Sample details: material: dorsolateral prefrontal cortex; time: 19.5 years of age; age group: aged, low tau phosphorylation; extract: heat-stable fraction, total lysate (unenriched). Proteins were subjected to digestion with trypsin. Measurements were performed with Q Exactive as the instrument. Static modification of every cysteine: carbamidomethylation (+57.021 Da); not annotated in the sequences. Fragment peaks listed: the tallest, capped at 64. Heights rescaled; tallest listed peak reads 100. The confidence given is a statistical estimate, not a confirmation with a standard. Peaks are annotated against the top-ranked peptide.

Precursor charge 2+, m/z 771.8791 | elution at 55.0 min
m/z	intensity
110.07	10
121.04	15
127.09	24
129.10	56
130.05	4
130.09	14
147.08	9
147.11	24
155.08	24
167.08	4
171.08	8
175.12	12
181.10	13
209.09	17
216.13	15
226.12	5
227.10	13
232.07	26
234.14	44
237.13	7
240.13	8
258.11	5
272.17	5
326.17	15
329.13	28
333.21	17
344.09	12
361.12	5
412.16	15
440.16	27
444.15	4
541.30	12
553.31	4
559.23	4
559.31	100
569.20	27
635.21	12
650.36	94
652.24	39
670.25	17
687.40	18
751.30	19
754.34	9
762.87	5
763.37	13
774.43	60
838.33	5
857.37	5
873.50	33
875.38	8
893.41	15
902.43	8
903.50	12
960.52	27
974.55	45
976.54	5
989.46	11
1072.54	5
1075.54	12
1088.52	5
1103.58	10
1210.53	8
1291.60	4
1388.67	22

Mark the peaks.
175.12 y1 +R, 272.17 y2 +P, 553.31 y5 +PPS, 650.36 y6 +P, 903.50 y9 +PGV, 960.52 y10 +G, 1075.54 y11 +D, 1388.67 y14 +PSE, 155.08 b2 +GP, 893.41 b10, 875.38 b10-H2O, 127.09 a2, 762.87 p-H2O++, 763.37 p-NH3++

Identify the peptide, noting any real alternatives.
GPPSEDGPGVPPPSPR
Assignment confidence: 0.99

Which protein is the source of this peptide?
SH3 and multiple ankyrin repeat domains protein 1 (SHANK1, F7HHF0, Macaca mulatta), residues 1511 to 1526.

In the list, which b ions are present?
b2 and b10.